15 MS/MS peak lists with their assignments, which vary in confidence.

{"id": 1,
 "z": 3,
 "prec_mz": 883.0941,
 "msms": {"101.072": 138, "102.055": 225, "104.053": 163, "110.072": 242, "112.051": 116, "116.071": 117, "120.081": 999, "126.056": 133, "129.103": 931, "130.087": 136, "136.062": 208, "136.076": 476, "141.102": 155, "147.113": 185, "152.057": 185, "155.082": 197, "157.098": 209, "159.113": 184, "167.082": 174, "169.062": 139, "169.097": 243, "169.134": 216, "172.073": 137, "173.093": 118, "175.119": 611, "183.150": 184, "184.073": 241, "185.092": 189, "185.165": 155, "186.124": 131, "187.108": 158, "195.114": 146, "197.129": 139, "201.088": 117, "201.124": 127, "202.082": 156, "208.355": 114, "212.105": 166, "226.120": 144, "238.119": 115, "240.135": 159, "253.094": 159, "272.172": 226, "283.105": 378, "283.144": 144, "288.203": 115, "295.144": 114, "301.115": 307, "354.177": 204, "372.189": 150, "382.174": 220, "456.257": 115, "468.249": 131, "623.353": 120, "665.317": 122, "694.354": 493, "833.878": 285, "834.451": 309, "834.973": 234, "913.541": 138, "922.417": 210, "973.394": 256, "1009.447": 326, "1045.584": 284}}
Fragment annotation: y1 +K (147.113), y8 (913.541), b3 +EGN (301.115), y1-18 (129.103), y1-17 (130.087), b2-18 (169.062), b3-18 (283.105), b4-18 (382.174), a1 (102.055), Imm-Q (101.072)
Interpretation: EGNVLAVES(ph)PATGEGQNPVEALKEK as its M+1 isotope, less likely, 20%; or EGNVLAVESPAT(ph)GEGQNPVEALKEK as its M+1 isotope, less likely, 5%
The peaks do not settle the modification site.

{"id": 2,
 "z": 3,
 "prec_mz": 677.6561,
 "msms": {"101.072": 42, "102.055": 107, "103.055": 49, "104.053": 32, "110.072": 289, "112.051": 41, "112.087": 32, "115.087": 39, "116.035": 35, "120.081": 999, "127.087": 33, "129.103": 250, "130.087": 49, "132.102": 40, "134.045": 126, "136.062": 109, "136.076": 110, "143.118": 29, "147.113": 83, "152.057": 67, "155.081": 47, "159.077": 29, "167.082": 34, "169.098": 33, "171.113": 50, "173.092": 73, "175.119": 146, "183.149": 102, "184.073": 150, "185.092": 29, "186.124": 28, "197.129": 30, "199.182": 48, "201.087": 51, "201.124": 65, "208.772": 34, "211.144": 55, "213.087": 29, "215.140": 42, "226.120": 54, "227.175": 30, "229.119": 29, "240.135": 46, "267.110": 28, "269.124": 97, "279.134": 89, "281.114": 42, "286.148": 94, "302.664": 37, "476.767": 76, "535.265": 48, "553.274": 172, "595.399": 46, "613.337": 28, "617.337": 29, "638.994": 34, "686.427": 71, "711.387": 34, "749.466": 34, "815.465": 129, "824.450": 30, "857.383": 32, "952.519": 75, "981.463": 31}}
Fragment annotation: y1 +L (132.102), y6 (686.427), y7 +E (815.465), y8 +H (952.519), y8^2 (476.767), b2 +ER (286.148), b2-17 (269.124), b5-98 (553.274), b9-98 (981.463), a1 (102.055), Imm-H (110.072), Imm-R-17 (112.087)
Interpretation: ERPST(ph)PTTEHELRVDAL, about even, 50%; or ERPS(ph)TPTTEHELRVDAL, less likely, 20%; or ERPSTPT(ph)TEHELRVDAL, less likely, 5%; or ERPSTPTT(ph)EHELRVDAL, less likely, 5%
The peaks do not settle the modification site.
Species: Neurospora crassa

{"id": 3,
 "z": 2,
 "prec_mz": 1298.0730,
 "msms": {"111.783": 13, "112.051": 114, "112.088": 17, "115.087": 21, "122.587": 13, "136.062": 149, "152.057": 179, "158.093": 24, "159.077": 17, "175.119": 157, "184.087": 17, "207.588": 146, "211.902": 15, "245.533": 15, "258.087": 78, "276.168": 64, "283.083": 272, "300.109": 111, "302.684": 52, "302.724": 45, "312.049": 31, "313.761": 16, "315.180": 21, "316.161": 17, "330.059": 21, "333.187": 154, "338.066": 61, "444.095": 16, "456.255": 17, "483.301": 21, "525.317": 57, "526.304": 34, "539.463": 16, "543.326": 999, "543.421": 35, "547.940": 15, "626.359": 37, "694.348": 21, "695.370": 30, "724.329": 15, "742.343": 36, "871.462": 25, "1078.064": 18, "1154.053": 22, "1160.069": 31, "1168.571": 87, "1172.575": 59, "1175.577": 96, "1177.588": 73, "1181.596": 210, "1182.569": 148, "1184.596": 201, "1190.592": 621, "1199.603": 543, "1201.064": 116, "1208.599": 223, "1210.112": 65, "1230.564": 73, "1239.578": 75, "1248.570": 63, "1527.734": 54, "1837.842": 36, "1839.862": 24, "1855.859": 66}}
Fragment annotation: y1 +R (175.119), y2 +T (276.168), y3 +G (333.187), y5 +PI (543.326), y6 +T(ph) (724.329), b7 (742.343), y1-17 (158.093), y3-18 (315.180), y3-17 (316.161), y5-18 (525.317), y5-17 (526.304), y6-98 (626.359), y9-98 (871.462), b15-98 (1527.734), parent-98^2 (1248.570), Imm-R-17 (112.088)
Interpretation: ENTSGPRPYAQTGVS(ph)GTST(ph)PIGTR as its M+1 isotope, less likely, 30%; or ENTSGPRPYAQT(ph)GVSGTST(ph)PIGTR as its M+1 isotope, less likely, 30%; or ENT(ph)SGPRPYAQTGVSGTST(ph)PIGTR as its M+1 isotope, less likely, 10%; or ENTS(ph)GPRPYAQTGVSGTST(ph)PIGTR as its M+1 isotope, less likely, 10%
The peaks do not settle the modification site.

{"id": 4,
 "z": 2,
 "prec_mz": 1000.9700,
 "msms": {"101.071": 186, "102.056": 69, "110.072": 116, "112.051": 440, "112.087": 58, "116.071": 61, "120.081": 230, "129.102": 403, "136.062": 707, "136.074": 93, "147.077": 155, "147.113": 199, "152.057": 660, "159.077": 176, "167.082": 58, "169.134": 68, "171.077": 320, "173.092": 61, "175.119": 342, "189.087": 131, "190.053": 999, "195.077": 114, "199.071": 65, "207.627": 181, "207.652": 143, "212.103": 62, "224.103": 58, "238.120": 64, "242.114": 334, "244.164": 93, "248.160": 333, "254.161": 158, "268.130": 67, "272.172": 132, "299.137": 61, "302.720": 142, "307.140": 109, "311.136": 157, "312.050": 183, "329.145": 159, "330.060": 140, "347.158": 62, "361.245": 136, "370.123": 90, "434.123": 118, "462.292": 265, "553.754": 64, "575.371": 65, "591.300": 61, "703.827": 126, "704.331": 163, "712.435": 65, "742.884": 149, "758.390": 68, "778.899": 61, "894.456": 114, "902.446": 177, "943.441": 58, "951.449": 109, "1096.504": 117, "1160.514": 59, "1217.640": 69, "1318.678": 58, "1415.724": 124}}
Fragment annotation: y1 +K (147.113), y2 +T (248.160), y3 +L (361.245), y4 +T (462.292), y5 +L (575.371), y6 +H (712.435), y11 (1217.640), y12 +T (1318.678), y13 +P (1415.724), b2 +ST (189.087), b4 +AS (347.158), y1-18 (129.102), y14-98^2 (742.884), b2-18 (171.077), b3-18 (242.114), b4-18 (329.145), Imm-E (102.056), Imm-H (110.072)
Interpretation: STASAS(ph)PTSTSTEHLTLTK as its M+1 isotope, almost certain, 98%
PTMs: phosphorylation on S6
Bonds covered: 11 of 18
Species: Neurospora crassa

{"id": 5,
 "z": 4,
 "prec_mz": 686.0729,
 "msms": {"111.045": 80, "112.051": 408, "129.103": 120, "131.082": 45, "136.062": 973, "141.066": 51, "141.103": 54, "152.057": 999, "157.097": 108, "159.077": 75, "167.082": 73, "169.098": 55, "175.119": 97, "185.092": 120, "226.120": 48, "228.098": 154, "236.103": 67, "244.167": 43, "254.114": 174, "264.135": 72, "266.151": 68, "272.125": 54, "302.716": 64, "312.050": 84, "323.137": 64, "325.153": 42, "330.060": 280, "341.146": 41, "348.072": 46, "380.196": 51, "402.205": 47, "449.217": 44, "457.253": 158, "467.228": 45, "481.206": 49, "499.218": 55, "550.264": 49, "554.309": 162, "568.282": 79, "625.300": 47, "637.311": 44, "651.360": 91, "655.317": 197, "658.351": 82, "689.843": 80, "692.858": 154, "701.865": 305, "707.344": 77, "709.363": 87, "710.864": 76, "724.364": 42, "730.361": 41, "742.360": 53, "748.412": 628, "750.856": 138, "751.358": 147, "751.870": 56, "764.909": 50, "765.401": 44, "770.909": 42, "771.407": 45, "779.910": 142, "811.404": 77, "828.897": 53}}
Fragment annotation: y1 +R (175.119), y5 (457.253), y6 +P (554.309), y7 +P (651.360), y8 +P (748.412), y14^2 (707.344), y15^2 +S (750.856), y17^2 +GV (828.897), b2 +AS (159.077), y13-17^2 (655.317), y14-98^2 (658.351), y15-98^2 (701.865), y17-98^2 (779.910), b2-18 (141.066), b3-18 (228.098), b4-18 (325.153), b6-18 (499.218), a2 (131.082), int PAG (226.120), int SSP-18 (254.114), int PPA (266.151), int SSP (272.125), int PPAGG (380.196), int PPAGGS (467.228), y15^2 iso1 (751.358)
Interpretation: ASSPSSPPAGGSTGVSSARPSS(ph)PPPPGGAR as its M+1 isotope, about even, 60%; or ASSPSSPPAGGSTGVSSARPS(ph)SPPPPGGAR as its M+1 isotope, less likely, 15%; or ASSPSSPPAGGSTGVSS(ph)ARPSSPPPPGGAR as its M+1 isotope, less likely, 10%
The peaks do not settle the modification site.
Species: Neurospora crassa

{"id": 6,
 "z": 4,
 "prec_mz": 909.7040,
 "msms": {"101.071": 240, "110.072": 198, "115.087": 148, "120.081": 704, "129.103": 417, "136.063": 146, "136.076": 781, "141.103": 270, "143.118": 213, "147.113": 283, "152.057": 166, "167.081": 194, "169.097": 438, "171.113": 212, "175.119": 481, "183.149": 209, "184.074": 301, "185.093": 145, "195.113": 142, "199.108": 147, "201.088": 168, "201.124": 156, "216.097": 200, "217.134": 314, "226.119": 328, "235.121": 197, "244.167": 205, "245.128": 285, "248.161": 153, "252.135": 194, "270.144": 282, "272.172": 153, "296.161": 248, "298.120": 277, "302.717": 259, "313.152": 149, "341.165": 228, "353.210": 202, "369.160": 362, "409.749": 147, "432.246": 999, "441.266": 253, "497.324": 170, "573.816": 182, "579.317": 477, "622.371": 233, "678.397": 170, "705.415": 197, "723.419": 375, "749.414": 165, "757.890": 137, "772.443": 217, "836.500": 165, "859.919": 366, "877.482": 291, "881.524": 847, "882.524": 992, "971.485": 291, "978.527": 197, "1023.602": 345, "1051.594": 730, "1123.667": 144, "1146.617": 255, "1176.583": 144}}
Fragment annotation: y1 +K (147.113), y2 +T (248.161), y4 +PS (432.246), y5 +F (579.317), y7 +AV (749.414), y9 +GA (877.482), y10 +T (978.527), y12 +PA (1146.617), y12^2 (573.816), b6 (622.371), b7 +T (723.419), b8 +I (836.500), b10 +SQ (1051.594), y1-18 (129.103), y16-18^2 (757.890), b7-18 (705.415), b7-18^2 (353.210), b8-18^2 (409.749), a10 (1023.602), int PAT-18 (252.135), int PAT (270.144), int SQP (313.152), Imm-Q (101.071), Imm-F (120.081), Imm-Y (136.076)
Interpretation: SRPAPITISQPPT(ph)PQSSLYPMSAPATGAAVFPSTK as its M+2 isotope, about even, 40%; or SRPAPITISQPPTPQSSLYPMS(ph)APATGAAVFPSTK as its M+2 isotope, less likely, 20%; or SRPAPITISQPPTPQSSLY(ph)PMSAPATGAAVFPSTK as its M+2 isotope, less likely, 15%; or SRPAPITISQPPTPQSS(ph)LYPMSAPATGAAVFPSTK as its M+2 isotope, less likely, 5%
The peaks do not settle the modification site.

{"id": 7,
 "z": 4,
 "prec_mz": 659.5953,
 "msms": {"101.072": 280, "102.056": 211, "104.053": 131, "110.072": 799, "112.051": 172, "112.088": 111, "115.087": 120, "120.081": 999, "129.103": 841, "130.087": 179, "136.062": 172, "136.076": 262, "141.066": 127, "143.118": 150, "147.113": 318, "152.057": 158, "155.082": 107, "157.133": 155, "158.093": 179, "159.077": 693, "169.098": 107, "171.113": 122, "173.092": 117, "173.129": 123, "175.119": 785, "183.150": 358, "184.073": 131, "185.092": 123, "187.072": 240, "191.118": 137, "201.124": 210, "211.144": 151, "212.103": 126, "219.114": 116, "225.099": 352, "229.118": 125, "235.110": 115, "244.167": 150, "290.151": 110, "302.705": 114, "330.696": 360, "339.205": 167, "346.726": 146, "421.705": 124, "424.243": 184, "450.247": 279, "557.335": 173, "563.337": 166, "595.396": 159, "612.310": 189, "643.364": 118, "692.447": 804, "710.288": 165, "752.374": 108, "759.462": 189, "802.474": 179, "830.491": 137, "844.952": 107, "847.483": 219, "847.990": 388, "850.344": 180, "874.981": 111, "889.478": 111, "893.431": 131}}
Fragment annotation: y1 +R (175.119), y3 +QF (450.247), y4 +I (563.337), y5^2 +P (330.696), y7 +AV (830.491), y15^2 (847.990), b6 (710.288), y1-17 (158.093), y5-17 (643.364), b6-98 (612.310), b8-18 (850.344), b17-18^2 (893.431), int PIQ (339.205), Imm-Q (101.072), Imm-R-17 (112.088), Imm-F (120.081)
Interpretation: S(ph)RSALDGTAPVRVPSQTAVPIQFR as its M+2 isotope, more likely than not, 70%; or SRS(ph)ALDGTAPVRVPSQTAVPIQFR as its M+2 isotope, less likely, 20%
The peaks do not settle the modification site.
Species: Neurospora crassa

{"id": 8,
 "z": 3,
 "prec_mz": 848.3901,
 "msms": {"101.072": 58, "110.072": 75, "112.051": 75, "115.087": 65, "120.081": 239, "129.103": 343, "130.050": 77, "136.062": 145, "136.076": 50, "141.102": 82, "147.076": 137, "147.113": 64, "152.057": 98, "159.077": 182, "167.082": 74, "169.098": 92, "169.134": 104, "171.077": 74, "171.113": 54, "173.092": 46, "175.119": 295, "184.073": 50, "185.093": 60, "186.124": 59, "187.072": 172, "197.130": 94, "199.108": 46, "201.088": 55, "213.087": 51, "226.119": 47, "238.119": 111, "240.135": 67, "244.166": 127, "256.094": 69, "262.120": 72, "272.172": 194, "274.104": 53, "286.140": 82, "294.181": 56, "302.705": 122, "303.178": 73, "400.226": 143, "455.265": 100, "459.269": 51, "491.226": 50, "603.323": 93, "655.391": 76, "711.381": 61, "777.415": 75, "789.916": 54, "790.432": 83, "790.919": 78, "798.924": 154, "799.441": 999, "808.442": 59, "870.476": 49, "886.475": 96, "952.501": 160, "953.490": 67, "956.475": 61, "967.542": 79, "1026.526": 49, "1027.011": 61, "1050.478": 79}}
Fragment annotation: y1 +R (175.119), y5 (603.323), y7 +PV (799.441), y7^2 (400.226), y8 +A (870.476), y9 +P (967.542), b2 +DA (187.072), b3 +S (274.104), b3-18 (256.094), a2 (159.077), Imm-F (120.081)
Interpretation: DASTSFTRPDVGSSS(ph)PAPVNNSLR as its M+1 isotope, about even, 40%; or DASTSFTRPDVGSS(ph)SPAPVNNSLR as its M+1 isotope, less likely, 10%; or DASTSFTRPDVGS(ph)SSPAPVNNSLR as its M+1 isotope, less likely, 10%; or DASTS(ph)FTRPDVGSSSPAPVNNSLR as its M+1 isotope, less likely, 10%
The peaks do not settle the modification site.

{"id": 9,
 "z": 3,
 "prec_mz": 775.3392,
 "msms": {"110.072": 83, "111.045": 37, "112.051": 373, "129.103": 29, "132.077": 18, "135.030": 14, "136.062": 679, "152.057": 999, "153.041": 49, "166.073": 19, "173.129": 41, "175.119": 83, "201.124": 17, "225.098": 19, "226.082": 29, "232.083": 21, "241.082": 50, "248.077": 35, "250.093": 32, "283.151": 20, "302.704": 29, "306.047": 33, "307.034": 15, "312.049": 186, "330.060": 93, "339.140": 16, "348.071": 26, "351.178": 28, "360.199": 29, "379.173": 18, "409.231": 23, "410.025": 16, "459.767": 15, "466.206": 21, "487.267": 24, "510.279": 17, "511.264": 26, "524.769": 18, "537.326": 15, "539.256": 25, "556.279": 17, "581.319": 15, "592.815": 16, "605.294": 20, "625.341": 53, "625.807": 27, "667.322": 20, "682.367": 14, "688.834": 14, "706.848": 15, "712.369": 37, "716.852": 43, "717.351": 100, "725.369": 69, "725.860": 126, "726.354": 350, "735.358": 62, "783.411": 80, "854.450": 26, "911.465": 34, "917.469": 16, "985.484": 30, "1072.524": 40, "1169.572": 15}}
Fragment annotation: y1 +R (175.119), y3 +PH (409.231), y4 +K (537.326), b2-18 (225.098), b2-17 (226.082), Imm-H (110.072)
Interpretation: NQDS(ph)ESQSTSLNGANGDKPHR as its M+2 isotope, less likely, 15%; or NQDSESQSTS(ph)LNGANGDKPHR as its M+2 isotope, less likely, 10%; or NQDSES(ph)QSTSLNGANGDKPHR as its M+2 isotope, less likely, 10%; or NQDSESQS(ph)TSLNGANGDKPHR as its M+2 isotope, less likely, 10%
The peaks do not settle the modification site.

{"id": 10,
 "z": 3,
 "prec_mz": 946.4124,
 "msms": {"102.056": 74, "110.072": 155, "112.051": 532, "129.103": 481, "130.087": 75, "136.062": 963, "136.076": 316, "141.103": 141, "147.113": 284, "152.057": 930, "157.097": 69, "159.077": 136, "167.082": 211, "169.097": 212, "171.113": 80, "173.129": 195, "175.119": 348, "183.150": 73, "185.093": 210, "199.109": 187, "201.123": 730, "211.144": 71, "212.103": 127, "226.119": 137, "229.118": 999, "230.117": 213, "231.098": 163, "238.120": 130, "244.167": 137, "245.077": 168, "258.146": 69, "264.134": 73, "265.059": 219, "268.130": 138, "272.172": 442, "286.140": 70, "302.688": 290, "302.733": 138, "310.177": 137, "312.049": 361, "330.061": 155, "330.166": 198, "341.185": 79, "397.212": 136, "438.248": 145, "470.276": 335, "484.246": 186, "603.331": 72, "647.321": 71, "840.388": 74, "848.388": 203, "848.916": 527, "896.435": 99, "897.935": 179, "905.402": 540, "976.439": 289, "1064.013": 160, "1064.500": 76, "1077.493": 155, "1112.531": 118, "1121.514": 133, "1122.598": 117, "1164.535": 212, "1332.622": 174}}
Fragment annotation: y1 +K (147.113), y2 +Y (310.177), y3 +S (397.212), y3^2 (199.109), y4 +S (484.246), y5 +Y (647.321), y8 +GGS (848.388), y9 +G (905.402), y10 +A (976.439), y11 +T (1077.493), y12 +S (1164.535), y14 +PA (1332.622), y22^2 (1121.514), b2 +VE (229.118), b3 +T (330.166), y1-18 (129.103), y1-17 (130.087), a2 (201.123), int TAG-18 (212.103), int TAG (230.117), Imm-E (102.056), Imm-Y (136.076)
Interpretation: VETPS(ph)PSISRTST(ph)PASTAGGGSYSSYK as its M+2 isotope, about even, 40%; or VETPS(ph)PSISRTS(ph)TPASTAGGGSYSSYK as its M+2 isotope, less likely, 15%; or VETPS(ph)PSIS(ph)RTSTPASTAGGGSYSSYK as its M+2 isotope, less likely, 10%; or VETPS(ph)PS(ph)ISRTSTPASTAGGGSYSSYK as its M+2 isotope, less likely, 10%
The peaks do not settle the modification site.

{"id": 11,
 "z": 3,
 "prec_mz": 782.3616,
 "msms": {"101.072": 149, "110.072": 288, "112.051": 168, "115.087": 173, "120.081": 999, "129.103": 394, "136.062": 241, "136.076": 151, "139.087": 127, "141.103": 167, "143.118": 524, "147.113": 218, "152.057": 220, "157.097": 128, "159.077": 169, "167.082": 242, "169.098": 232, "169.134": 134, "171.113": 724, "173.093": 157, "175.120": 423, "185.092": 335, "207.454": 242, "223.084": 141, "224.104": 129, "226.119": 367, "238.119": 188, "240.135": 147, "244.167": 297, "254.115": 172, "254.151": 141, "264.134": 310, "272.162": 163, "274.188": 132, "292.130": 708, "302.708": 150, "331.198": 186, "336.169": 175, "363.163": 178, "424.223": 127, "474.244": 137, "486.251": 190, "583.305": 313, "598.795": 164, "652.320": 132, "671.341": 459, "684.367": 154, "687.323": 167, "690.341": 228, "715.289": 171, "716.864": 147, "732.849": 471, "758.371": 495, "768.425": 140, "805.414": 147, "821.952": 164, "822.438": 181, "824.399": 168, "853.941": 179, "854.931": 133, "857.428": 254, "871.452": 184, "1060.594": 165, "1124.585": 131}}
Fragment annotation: none
Interpretation: unknown

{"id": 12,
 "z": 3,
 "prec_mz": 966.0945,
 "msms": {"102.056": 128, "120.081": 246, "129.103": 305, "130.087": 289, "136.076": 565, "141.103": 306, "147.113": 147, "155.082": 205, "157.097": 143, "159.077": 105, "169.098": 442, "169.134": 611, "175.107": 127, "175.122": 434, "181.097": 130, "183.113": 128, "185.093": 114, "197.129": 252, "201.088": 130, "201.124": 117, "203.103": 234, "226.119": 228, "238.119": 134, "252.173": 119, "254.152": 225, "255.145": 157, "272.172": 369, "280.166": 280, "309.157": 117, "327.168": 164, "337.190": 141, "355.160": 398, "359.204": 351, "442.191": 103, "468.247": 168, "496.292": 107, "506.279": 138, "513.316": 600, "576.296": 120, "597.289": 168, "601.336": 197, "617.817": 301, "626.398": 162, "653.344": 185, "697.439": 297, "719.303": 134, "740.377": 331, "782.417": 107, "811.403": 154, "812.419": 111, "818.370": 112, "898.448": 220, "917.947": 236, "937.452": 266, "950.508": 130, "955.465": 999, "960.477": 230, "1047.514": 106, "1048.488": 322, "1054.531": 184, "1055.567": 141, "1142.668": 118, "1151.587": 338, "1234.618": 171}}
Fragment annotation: y1 +K (147.113), b2 +EA (201.088), b5 +VPA (468.247), y1-18 (129.103), y1-17 (130.087), y7-98 (782.417), a1 (102.056)
Interpretation: EAVPALHTISEAGGVEDDGS(ph)QNS(ph)RAPK as its M+1 isotope, less likely, 20%; or EAVPALHT(ph)ISEAGGVEDDGSQNS(ph)RAPK as its M+1 isotope, less likely, 5%; or EAVPALHTIS(ph)EAGGVEDDGSQNS(ph)RAPK as its M+1 isotope, less likely, 5%
The peaks do not settle the modification site.

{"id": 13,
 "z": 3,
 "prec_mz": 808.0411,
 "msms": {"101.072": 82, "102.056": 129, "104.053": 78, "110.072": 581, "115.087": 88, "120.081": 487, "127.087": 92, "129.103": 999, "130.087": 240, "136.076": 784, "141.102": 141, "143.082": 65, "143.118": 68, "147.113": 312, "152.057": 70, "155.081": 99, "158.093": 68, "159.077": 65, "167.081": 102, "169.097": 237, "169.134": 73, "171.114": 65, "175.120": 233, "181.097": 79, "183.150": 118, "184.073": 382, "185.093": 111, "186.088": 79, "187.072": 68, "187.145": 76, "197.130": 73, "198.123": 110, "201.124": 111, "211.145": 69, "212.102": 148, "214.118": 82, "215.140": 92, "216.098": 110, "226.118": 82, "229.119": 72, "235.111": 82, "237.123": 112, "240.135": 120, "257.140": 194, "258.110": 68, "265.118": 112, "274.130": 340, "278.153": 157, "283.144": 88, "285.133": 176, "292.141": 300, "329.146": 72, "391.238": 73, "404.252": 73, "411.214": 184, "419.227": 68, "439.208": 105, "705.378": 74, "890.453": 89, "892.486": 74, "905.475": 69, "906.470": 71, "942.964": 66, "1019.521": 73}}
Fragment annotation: y1 +K (147.113), y2 +M (278.153), y3 +L (391.238), b2 +GP (155.081), b3 +H (292.141), b4 +F (439.208), y1-18 (129.103), y1-17 (130.087), y17-98^2 (942.964), b3-18 (274.130), a2 (127.087), a4 (411.214), Imm-Q (101.072), Imm-E (102.056), Imm-M (104.053), Imm-H (110.072), Imm-F (120.081), Imm-Y (136.076)
Interpretation: GPHFPNPLRS(ph)PSDGQYAELMK as its M+1 isotope, about even, 60%; or GPHFPNPLRSPS(ph)DGQYAELMK as its M+1 isotope, less likely, 25%
The peaks do not settle the modification site.
Species: Neurospora crassa

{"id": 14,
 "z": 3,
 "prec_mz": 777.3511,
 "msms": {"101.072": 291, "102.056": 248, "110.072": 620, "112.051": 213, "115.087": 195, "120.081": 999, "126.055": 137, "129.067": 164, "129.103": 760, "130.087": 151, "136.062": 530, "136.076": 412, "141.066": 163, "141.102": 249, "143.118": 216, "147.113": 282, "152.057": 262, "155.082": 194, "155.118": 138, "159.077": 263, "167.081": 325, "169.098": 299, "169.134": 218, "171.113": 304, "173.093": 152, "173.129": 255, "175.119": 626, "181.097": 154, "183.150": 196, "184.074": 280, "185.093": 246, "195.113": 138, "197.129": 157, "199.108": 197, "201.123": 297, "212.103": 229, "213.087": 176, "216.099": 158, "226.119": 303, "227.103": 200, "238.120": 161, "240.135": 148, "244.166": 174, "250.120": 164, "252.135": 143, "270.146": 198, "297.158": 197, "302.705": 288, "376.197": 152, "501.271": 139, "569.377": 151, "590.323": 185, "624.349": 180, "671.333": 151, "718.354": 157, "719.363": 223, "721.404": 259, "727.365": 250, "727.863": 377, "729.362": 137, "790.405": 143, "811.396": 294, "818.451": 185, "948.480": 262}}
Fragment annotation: y1 +R (175.119), y3 +SN (376.197), y5 +TI (590.323), y6 +E (719.363), y7 +A (790.405), y9 +SA (948.480), b2 +GT (159.077), b2-18 (141.066), b3-18 (212.103), Imm-E (102.056), Imm-Y (136.076)
Interpretation: GTATYYSIM(ox)S(ph)PISAAETISNR as its M+1 isotope, less likely, 35%; or GTATYYS(ph)IM(ox)SPISAAETISNR as its M+1 isotope, less likely, 10%; or GTATYY(ph)SIM(ox)SPISAAETISNR as its M+1 isotope, less likely, 10%; or GTATY(ph)YSIM(ox)SPISAAETISNR as its M+1 isotope, less likely, 5%
The peaks do not settle the modification site.

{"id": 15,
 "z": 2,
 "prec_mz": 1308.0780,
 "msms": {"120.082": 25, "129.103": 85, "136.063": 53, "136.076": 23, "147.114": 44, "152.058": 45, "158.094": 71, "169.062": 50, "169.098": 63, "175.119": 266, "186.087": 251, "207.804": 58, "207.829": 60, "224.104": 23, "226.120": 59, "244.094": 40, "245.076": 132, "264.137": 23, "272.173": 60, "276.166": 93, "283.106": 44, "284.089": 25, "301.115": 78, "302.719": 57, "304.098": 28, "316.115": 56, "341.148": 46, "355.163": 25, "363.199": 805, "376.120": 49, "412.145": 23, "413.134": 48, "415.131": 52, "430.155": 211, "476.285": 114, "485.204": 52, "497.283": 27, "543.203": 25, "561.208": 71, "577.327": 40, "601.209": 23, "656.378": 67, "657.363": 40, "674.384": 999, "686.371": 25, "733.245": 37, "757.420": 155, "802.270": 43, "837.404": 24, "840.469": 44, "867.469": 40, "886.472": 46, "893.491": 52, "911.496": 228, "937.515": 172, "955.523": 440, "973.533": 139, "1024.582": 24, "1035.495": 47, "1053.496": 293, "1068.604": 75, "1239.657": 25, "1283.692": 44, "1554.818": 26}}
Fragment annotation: y1 +R (175.119), y2 +T (276.166), y3 +S (363.199), y4 +I (476.285), y5 +T (577.327), y6 +P (674.384), y9 +PTT(ph) (1053.496), b2 +NA (186.087), b3 +D (301.115), b4 +E (430.155), b7 +MGD (733.245), y6-18 (656.378), y6-17 (657.363), y7-98 (757.420), y9-98 (955.523), y9-18 (1035.495), y10-98 (1068.604), y12-98 (1283.692), b2-17 (169.062), b3-18 (283.106), b3-17 (284.089), b4-18 (412.145), b4-17 (413.134), b8-18 (802.270), a2 (158.094), int DE (245.076), int MGD (304.098), int ADE (316.115), int DEM (376.120)
Interpretation: NADEMGDSVSDLSQLPTT(ph)PTISTR, almost certain, 98%
PTMs: phosphorylation on T18
Bonds covered: 11 of 23
Species: Neurospora crassa

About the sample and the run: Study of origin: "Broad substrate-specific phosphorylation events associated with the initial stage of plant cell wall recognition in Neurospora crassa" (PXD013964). The sample was taken from Neurospora crassa. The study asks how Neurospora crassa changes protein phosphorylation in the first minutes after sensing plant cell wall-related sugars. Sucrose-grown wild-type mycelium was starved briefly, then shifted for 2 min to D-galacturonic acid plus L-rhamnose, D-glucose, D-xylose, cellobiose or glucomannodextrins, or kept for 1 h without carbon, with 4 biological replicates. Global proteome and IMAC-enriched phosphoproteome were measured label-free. Digest: trypsin. Analysis was carried out on Q Exactive.